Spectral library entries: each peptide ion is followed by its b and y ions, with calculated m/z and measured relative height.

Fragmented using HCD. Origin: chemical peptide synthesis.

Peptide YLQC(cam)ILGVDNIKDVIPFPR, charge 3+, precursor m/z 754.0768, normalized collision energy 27
	m/z 258.650: 2 <y4++>
	m/z 272.172: 3 <y2+>
	m/z 277.155: 28 <b2+>
	m/z 315.192: 1 <y5++>
	m/z 405.213: 18 <b3+>
	m/z 419.240: 1 <y3+>
	m/z 422.240: 3 <y7++>
	m/z 486.287: 5 <y8++>
	m/z 516.293: 35 <y4+>
	m/z 565.244: 9 <b4+>
	m/z 599.851: 7 <y10++>
	m/z 629.377: 10 <y5+>
	m/z 657.364: 17 <y11++>
	m/z 678.328: 10 <b5+>
	m/z 706.898: 10 <y12++>
	m/z 728.445: 6 <y6+>
	m/z 735.409: 88 <y13++>
	m/z 766.893: 3 <b13++>
	m/z 791.412: 5 <b6+>
	m/z 791.951: 85 <y14++>
	m/z 816.427: 2 <b14++>
	m/z 843.472: 13 <y7+>
	m/z 848.493: 45 <y15++>
	m/z 928.509: 100 <y16++>
	m/z 947.502: 2 <b8+>
	m/z 971.567: 11 <y8+>
	m/z 992.538: 58 <y17++>
	m/z 1049.080: 5 <y18++>
	m/z 1084.651: 2 <y9+>
	m/z 1198.694: 3 <y10+>
	m/z 1289.656: 1 <b11+>
	m/z 1313.721: 4 <y11+>
	m/z 1469.811: 4 <y13+>
	m/z 1582.895: 3 <y14+>

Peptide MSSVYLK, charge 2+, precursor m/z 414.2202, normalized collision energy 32
	m/z 147.113: 36 <y1+>
	m/z 219.080: 15 <b2+>
	m/z 260.197: 50 <y2+>
	m/z 261.668: 1 <y4++>
	m/z 305.184: 1 <y5++>
	m/z 306.112: 1 <b3+>
	m/z 405.180: 1 <b4+>
	m/z 423.260: 55 <y3+>
	m/z 522.329: 13 <y4+>
	m/z 609.361: 43 <y5+>
	m/z 696.393: 100 <y6+>

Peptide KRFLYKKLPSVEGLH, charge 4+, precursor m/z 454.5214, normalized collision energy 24
	m/z 156.077: 100 <y1+>
	m/z 269.161: 6 <y2+>
	m/z 277.650: 10 <y5++>
	m/z 326.182: 42 <y3+>
	m/z 359.903: 5 <b8+++>
	m/z 369.693: 31 <y7++>
	m/z 392.253: 14 <b9+++>
	m/z 418.761: 5 <b6++>
	m/z 421.264: 32 <b10+++>
	m/z 424.243: 7 <y11+++>
	m/z 482.808: 7 <b7++>
	m/z 497.301: 17 <b12+++>
	m/z 516.308: 11 <b13+++>
	m/z 539.350: 27 <b8++>
	m/z 545.356: 6 <b4+>
	m/z 554.003: 16 <b14+++>
	m/z 554.293: 25 <y5+>
	m/z 587.877: 4 <b9++>
	m/z 631.393: 31 <b10++>
	m/z 641.325: 19 <y6+>
	m/z 680.927: 17 <b11++>
	m/z 738.378: 7 <y7+>
	m/z 773.959: 22 <b13++>

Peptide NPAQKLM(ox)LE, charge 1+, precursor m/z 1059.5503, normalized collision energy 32
	m/z 212.103: 49 <b2+>
	m/z 283.140: 34 <b3+>
	m/z 411.199: 70 <b4+>
	m/z 539.294: 44 <b5+>
	m/z 649.359: 45 <y5+>
	m/z 652.378: 100 <b6+>
	m/z 799.413: 57 <b7+>
	m/z 945.507: 38 <y8+>

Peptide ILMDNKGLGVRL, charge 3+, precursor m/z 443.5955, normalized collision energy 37
	m/z 132.102: 37 <y1+>
	m/z 227.175: 11 <b2+>
	m/z 288.203: 4 <y2+>
	m/z 371.750: 10 <y7++>
	m/z 428.772: 9 <y8++>
	m/z 444.293: 32 <y4+>
	m/z 486.285: 11 <y9++>
	m/z 551.805: 10 <y10++>
	m/z 557.377: 16 <y5+>
	m/z 608.348: 5 <y11++>
	m/z 614.398: 100 <y6+>
	m/z 742.493: 20 <y7+>
	m/z 856.536: 16 <y8+>
	m/z 971.563: 21 <y9+>

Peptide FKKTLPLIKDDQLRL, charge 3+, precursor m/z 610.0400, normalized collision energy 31
	m/z 132.102: 6 <y1+>
	m/z 276.171: 26 <b2+>
	m/z 288.203: 2 <y2+>
	m/z 404.266: 3 <b3+>
	m/z 414.771: 10 <b7++>
	m/z 444.251: 22 <y7++>
	m/z 471.313: 4 <b8++>
	m/z 500.793: 6 <y8++>
	m/z 505.313: 3 <b4+>
	m/z 529.346: 12 <y4+>
	m/z 535.360: 3 <b9++>
	m/z 592.874: 3 <b10++>
	m/z 605.861: 52 <y10++>
	m/z 618.397: 7 <b5+>
	m/z 644.373: 13 <y5+>
	m/z 650.387: 6 <b11++>
	m/z 662.403: 14 <y11++>
	m/z 712.927: 28 <y12++>
	m/z 714.417: 3 <b12++>
	m/z 759.400: 42 <y6+>
	m/z 776.975: 100 <y13++>
	m/z 828.534: 11 <b7+>
	m/z 841.022: 4 <y14++>
	m/z 887.495: 30 <y7+>
	m/z 941.618: 11 <b8+>
	m/z 1000.579: 10 <y8+>
	m/z 1210.715: 13 <y10+>

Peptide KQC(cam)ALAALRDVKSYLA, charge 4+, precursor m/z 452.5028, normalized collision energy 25
	m/z 203.139: 3 <y2+>
	m/z 209.099: 2 <b3++>
	m/z 244.618: 4 <b4++>
	m/z 257.161: 1 <b2+>
	m/z 301.160: 3 <b5++>
	m/z 336.679: 2 <b6++>
	m/z 366.202: 1 <y3+>
	m/z 402.900: 1 <y11+++>
	m/z 417.191: 12 <b3+>
	m/z 440.594: 2 <y12+++>
	m/z 452.259: 21 <b12+++>
	m/z 481.270: 1 <b13+++>
	m/z 488.229: 55 <b4+>
	m/z 532.809: 8 <y9++>
	m/z 535.624: 6 <b14+++>
	m/z 568.327: 35 <y10++>
	m/z 573.319: 4 <b15+++>
	m/z 581.329: 1 <y5+>
	m/z 601.313: 12 <b5+>
	m/z 603.846: 100 <y11++>
	m/z 613.837: 6 <b11++>
	m/z 660.388: 14 <y12++>
	m/z 672.350: 2 <b6+>
	m/z 677.885: 4 <b12++>

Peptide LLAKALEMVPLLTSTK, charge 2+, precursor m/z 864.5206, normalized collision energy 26
	m/z 147.113: 8 <y1+>
	m/z 227.175: 26 <b2+>
	m/z 248.160: 8 <y2+>
	m/z 298.213: 21 <b3+>
	m/z 335.193: 16 <y3+>
	m/z 426.307: 28 <b4+>
	m/z 436.240: 28 <y4+>
	m/z 497.345: 65 <b5+>
	m/z 549.324: 11 <y5+>
	m/z 610.429: 50 <b6+>
	m/z 715.918: 57 <y13++>
	m/z 739.471: 35 <b7+>
	m/z 751.437: 65 <y14++>
	m/z 759.461: 100 <y7+>
	m/z 791.468: 4 <b15++>
	m/z 807.979: 8 <y15++>
	m/z 858.529: 45 <y8+>
	m/z 870.512: 25 <b8+>
	m/z 969.580: 55 <b9+>
	m/z 989.570: 61 <y9+>
	m/z 1118.613: 74 <y10+>
	m/z 1179.717: 7 <b11+>
	m/z 1231.697: 72 <y11+>
	m/z 1292.801: 7 <b12+>
	m/z 1302.734: 77 <y12+>
	m/z 1393.849: 3 <b13+>
	m/z 1430.829: 4 <y13+>
	m/z 1480.881: 3 <b14+>
	m/z 1501.866: 3 <y14+>